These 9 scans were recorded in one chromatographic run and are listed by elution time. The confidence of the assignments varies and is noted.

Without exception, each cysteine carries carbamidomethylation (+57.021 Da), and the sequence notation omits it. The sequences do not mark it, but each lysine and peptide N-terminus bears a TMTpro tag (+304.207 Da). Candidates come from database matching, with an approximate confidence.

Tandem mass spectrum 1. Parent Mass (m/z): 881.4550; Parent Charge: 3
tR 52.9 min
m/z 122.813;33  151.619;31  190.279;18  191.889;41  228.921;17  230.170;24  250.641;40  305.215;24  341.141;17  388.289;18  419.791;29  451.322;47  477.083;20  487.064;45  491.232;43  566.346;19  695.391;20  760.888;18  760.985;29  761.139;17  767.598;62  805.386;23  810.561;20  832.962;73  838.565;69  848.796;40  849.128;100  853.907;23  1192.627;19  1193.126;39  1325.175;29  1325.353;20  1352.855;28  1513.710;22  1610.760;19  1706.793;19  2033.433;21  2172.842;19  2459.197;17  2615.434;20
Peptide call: TKPPPTYES(+79.97)EEEDK
Chance of being right: 0.70
Lower-ranked matches: TKPPPT(+79.97)YESEEEDK (prob. 0.20)
Protein: Bromodomain-containing protein 4 (Brd4, Q9ESU6) | Location: 594-607
Assignments (best match):
* 451.322 = y1
* 566.346 = y2
* 695.391 = y3
* 838.565 = b2
* 419.791 = b2^2+
* 805.386 = y11-H3PO4^2+
* 1706.793 = y12-H3PO4
* 853.907 = y12-H3PO4^2+
* 810.561 = a2
* 848.796 = prec-H3PO4^3+
* 305.215 = intact tag
* 849.128 = prec-H3PO4^3+ isotope

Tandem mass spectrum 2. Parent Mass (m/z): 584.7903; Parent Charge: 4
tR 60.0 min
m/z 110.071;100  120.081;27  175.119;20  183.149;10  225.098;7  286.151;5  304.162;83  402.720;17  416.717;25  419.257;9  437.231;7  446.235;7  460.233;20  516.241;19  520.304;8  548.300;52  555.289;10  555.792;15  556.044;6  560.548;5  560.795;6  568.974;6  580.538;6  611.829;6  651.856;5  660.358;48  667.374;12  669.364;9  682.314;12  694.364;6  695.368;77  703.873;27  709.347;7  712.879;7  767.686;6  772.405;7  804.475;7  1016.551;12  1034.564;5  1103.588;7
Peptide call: NEFHSPIGLTRPS(+79.97)PDER
Chance of being right: 0.95
Monoisotopic mass: 2335.1283 Da | Mass error: +1.6 ppm | Protein: Myocyte-specific enhancer factor 2C (Mef2c, Q8CFN5) | Location: 442-458 | Order not fixed by the main ion series: P6-S13, P14-D15
Assignments:
* 175.119 = y1
* 304.162 = y2
* 516.241 = y4
* 709.347 = y12^2+
* 419.257 = b1
* 548.300 = b2
* 695.368 = b3
* 416.717 = b4^2+
* 460.233 = b5^2+
* 286.151 = y2-H2O
* 682.314 = y6-H3PO4
* 555.289 = y10-H3PO4^2+
* 611.829 = y11-H3PO4^2+
* 660.358 = y12-H3PO4^2+
* 703.873 = y13-H3PO4^2+
* 772.405 = y14-H3PO4^2+
* 520.304 = a2
* 667.374 = a3
* 580.538 = prec-NH3^4+
* 225.098 = internal HS
* 110.071 = immonium H
* 120.081 = immonium F

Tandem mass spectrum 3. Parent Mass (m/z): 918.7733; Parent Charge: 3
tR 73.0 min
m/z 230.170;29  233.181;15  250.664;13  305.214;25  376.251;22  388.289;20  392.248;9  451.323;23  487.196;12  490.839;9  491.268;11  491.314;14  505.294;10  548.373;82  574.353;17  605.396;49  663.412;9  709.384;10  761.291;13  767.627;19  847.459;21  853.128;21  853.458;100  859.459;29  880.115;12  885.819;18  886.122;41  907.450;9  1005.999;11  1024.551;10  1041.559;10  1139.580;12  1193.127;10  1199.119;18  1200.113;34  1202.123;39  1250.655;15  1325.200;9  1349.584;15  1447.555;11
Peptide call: AEGFES(+79.97)ES(+79.97)EDGATKPK
Chance of being right: 0.95
Monoisotopic mass: 2753.3020 Da | Mass error: -1.4 ppm | Protein: Ankyrin-2 (Ank2, Q8C8R3) | Location: 3374-3389 | Order not fixed by the main ion series: G3-F4, E5-D10, G11-T13
Assignments:
* 451.323 = y1
* 548.373 = y2
* 490.839 = y3^2+
* 605.396 = y6^2+
* 376.251 = b1
* 505.294 = b2
* 709.384 = b4
* 907.450 = b6-H3PO4
* 1447.555 = b10-H3PO4
* 886.122 = prec-H3PO4^3+
* 305.214 = intact tag

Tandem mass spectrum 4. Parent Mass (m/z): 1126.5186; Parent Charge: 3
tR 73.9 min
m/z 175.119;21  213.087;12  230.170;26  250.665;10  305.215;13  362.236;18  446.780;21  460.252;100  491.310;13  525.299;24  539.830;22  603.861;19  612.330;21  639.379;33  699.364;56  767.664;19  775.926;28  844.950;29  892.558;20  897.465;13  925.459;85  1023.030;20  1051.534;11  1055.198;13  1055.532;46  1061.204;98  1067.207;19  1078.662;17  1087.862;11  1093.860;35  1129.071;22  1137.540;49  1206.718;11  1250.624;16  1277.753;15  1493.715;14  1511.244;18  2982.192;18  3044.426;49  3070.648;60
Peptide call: GYSSPEPDIQDS(+79.97)S(+79.97)GSEAQSVKPSTR
Chance of being right: 0.70
Lower-ranked matches: GYSSPEPDIQDSS(+79.97)GS(+79.97)EAQSVKPSTR (prob. 0.15); GYSSPEPDIQDS(+79.97)SGS(+79.97)EAQSVKPSTR (prob. 0.10)
Protein: Oxysterol-binding protein-related protein 8 (Osbpl8, B9EJ86) | Location: 796-820
Assignments (best match):
* 175.119 = y1
* 460.252 = y4
* 892.558 = y5
* 446.780 = y5^2+
* 1078.662 = y7
* 539.830 = y7^2+
* 1206.718 = y8
* 603.861 = y8^2+
* 1277.753 = y9
* 639.379 = y9^2+
* 775.926 = y12^2+
* 362.236 = b1
* 525.299 = b2
* 612.330 = b3
* 699.364 = b4
* 925.459 = b6
* 1137.540 = b8
* 1250.624 = b9
* 1493.715 = b11
* 897.465 = a6
* 1093.860 = prec-H3PO4^3+
* 213.087 = internal PD
* 305.215 = intact tag

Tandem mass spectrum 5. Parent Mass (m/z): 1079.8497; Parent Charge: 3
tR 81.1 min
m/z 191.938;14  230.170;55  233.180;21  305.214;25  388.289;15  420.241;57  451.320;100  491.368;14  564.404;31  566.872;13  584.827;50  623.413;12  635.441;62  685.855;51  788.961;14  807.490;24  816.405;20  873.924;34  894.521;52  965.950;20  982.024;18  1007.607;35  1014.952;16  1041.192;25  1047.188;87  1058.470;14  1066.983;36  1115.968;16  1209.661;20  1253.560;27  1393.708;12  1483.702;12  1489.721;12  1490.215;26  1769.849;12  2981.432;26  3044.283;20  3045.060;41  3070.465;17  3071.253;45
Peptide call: DSGKGDSDFNDS(+79.97)DSDISGDALK
Chance of being right: 0.98
Monoisotopic mass: 3236.5180 Da | Mass error: +2.9 ppm | Protein: Protocadherin-8 (Pcdh8, Q7TSK3) | Location: 915-936 | Order not fixed by the main ion series: S2-D6, S7-D8, F9-N10, S12-D13, S14-D15, G18-D19
Assignments:
* 451.320 = y1
* 564.404 = y2
* 635.441 = y3
* 807.490 = y5
* 894.521 = y6
* 1007.607 = y7
* 1209.661 = y9
* 420.241 = b1
* 584.827 = b6^2+
* 685.855 = b8^2+
* 816.405 = b10^2+
* 873.924 = b11^2+
* 1115.968 = b15^2+
* 1393.708 = y11-H3PO4
* 1769.849 = y14-H3PO4
* 965.950 = b13-H3PO4^2+
* 1066.983 = b15-H3PO4^2+
* 1047.188 = prec-H3PO4^3+
* 305.214 = intact tag

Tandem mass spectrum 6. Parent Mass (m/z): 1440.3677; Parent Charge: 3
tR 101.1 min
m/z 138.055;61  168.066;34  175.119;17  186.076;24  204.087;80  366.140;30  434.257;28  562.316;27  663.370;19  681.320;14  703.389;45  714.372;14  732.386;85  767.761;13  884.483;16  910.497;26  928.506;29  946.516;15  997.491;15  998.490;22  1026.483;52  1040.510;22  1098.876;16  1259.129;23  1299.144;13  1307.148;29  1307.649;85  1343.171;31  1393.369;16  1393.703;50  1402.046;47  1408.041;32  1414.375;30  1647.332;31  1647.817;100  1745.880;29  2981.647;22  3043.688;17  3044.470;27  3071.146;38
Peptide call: EQTS(+79.97)PVPPSAQEAPPPLESPRPPGPPATSGCDLAGTWR
Chance of being right: 0.60
Lower-ranked matches: anything else (prob. 0.40)
Assignments:
* 175.119 = y1
* 703.389 = y6
* 1040.510 = y20^2+
* 1307.148 = y25^2+
* 434.257 = b1
* 562.316 = b2
* 663.370 = b3
* 1026.483 = b6
* 732.386 = b4-H3PO4
* 928.506 = b6-H3PO4
* 998.490 = a6
* 1307.649 = y25^2+ isotope

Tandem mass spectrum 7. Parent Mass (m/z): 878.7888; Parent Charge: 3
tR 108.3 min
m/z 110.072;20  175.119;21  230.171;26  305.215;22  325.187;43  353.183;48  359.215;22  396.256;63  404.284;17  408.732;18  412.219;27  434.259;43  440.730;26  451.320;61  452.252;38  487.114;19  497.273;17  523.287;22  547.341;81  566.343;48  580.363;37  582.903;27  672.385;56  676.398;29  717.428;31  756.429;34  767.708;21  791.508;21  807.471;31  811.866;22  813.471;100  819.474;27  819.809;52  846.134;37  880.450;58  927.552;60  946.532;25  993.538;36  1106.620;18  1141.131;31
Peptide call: ELPTLS(+79.97)PAPDTGLS(+79.97)PSKR
Chance of being right: 0.50
Lower-ranked matches: ELPT(+79.97)LSPAPDTGLS(+79.97)PSKR (prob. 0.25); ELPTLS(+79.97)PAPDT(+79.97)GLSPSKR (prob. 0.10); anything else (prob. 0.15)
Protein: Phosphatidylinositol 4-kinase beta (Pi4kb, Q8BKC8) | Location: 253-270
Assignments (best match):
* 175.119 = y1
* 791.508 = y4
* 396.256 = y4^2+
* 434.259 = b1
* 547.341 = b2
* 566.343 = y8-H3PO4^2+
* 672.385 = y10-H3PO4^2+
* 756.429 = y12-H3PO4^2+
* 927.552 = b6-H3PO4
* 846.134 = prec-H3PO4^3+
* 305.215 = intact tag

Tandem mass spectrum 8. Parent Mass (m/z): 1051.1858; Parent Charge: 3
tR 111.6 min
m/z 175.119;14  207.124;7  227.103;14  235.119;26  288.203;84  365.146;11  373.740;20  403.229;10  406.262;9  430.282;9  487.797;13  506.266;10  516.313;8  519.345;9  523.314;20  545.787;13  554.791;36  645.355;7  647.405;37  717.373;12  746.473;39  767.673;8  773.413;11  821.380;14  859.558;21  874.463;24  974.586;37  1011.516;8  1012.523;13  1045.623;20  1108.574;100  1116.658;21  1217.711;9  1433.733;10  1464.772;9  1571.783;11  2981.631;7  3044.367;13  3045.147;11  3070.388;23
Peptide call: TLQVLDAATCSSS(+79.97)PEVPHTQEIDLR
Chance of being right: 0.80
Lower-ranked matches: TLQVLDAATCSS(+79.97)SPEVPHTQEIDLR (prob. 0.15); TLQVLDAATCS(+79.97)SSPEVPHTQEIDLR (prob. 0.05)
Protein: Frmpd3 (Frmpd3, A0A3G0YW97) | Location: 1549-1573
Assignments (best match):
* 175.119 = y1
* 288.203 = y2
* 403.229 = y3
* 516.313 = y4
* 645.355 = y5
* 773.413 = y6
* 874.463 = y7
* 1011.516 = y8
* 506.266 = y8^2+
* 1108.574 = y9
* 554.791 = y9^2+
* 1433.733 = y12
* 717.373 = y12^2+
* 406.262 = b1
* 519.345 = b2
* 647.405 = b3
* 746.473 = b4
* 859.558 = b5
* 974.586 = b6
* 1045.623 = b7
* 1116.658 = b8
* 1217.711 = b9
* 1464.772 = b11
* 545.787 = y9-H2O^2+
* 207.124 = internal PH-CO
* 227.103 = internal PE
* 235.119 = internal PH

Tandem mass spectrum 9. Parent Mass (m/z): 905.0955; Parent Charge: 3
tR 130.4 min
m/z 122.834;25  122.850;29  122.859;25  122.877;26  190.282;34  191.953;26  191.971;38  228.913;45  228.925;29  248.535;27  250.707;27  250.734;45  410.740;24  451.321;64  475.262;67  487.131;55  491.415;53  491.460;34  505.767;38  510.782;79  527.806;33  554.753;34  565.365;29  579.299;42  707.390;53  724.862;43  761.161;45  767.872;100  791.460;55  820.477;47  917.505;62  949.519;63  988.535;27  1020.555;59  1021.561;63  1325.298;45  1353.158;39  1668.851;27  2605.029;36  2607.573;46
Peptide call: DLSSLEAMSEMEAGS(+79.97)PENK
Chance of being right: 0.99
Monoisotopic mass: 2712.2521 Da | Mass error: +4.6 ppm | Protein: Terminal uridylyltransferase 7 (Tut7, Q5BLK4) | Location: 158-176 | Order not fixed by the main ion series: D1-S4, M8-S15, P16-E17
Assignments:
* 451.321 = y1
* 565.365 = y2
* 791.460 = y4
* 707.390 = b4
* 820.477 = b5
* 949.519 = b6
* 1020.555 = b7
* 917.505 = y6-H3PO4
* 988.535 = y7-H3PO4
* 1021.561 = b7 isotope

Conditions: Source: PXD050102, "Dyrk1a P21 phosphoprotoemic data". The analysed material came from Mus musculus. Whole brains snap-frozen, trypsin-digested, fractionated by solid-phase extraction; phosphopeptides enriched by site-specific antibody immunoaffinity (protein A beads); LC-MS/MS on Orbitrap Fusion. The sample: material: whole brain; time: postnatal day 21; extract: phosphopeptide immunoaffinity enrichment. The proteins were cleaved with trypsin. Precursors were fragmented using HCD; instrument: Orbitrap Fusion.